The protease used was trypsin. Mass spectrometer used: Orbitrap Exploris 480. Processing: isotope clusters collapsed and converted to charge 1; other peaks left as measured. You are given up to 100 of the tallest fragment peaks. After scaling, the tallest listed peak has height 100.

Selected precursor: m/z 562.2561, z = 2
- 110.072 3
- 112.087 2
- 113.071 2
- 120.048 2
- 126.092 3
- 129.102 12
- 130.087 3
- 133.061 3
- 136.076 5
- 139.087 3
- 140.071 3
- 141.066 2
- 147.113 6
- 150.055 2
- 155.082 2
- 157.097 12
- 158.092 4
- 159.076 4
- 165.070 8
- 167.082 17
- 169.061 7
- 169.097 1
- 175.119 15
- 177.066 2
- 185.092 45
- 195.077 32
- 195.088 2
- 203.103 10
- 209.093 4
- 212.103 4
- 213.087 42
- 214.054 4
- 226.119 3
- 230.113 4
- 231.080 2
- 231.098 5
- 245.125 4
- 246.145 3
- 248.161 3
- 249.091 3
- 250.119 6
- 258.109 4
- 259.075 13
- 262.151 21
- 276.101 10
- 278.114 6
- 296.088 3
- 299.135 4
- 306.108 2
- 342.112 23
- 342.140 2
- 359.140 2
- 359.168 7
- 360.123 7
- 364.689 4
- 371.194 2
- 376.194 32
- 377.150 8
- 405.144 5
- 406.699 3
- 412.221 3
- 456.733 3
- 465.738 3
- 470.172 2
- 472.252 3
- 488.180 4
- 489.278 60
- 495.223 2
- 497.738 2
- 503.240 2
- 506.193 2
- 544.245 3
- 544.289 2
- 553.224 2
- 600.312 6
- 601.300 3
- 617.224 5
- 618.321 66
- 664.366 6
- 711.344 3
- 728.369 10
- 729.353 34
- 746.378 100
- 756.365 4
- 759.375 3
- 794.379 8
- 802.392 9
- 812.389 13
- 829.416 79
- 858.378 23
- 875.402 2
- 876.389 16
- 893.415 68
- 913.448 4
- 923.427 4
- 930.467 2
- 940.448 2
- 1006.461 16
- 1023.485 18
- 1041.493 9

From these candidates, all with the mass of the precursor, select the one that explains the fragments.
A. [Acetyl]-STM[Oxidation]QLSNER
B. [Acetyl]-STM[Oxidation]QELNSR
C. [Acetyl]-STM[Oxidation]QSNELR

Result: B, [Acetyl]-STM[Oxidation]QELNSR. For the b and y ions, the match counts are 7 for A, 10 for B and 7 for C.

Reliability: 0.90
Peak identities:
175.119 → y1
262.151 → y2
376.194 → y3
489.278 → y4
618.321 → y5
746.378 → y6
893.415 → y7
497.738 → y8^2+
231.098 → b2
506.193 → b4
158.092 → y1-17
245.125 → y2-17
359.168 → y3-17
472.252 → y4-17
600.312 → y5-18
601.300 → y5-17
728.369 → y6-18
729.353 → y6-17
364.689 → y6-18^2+
829.416 → y7-64
875.402 → y7-18
876.389 → y7-17
930.467 → y8-64
465.738 → y8-64^2+
213.087 → b2-18
360.123 → b3-18
488.180 → b4-18
617.224 → b5-18
203.103 → a2
230.113 → int(QE-28)
231.080 → int(TM[Oxidation]-18)
249.091 → int(TM[Oxidation])
258.109 → int(QE)
276.101 → int(M[Oxidation]Q)
359.140 → int(TM[Oxidation]Q-18)
371.194 → int(QEL)
377.150 → int(TM[Oxidation]Q)
405.144 → int(M[Oxidation]QE)
112.087 → imm(R-17)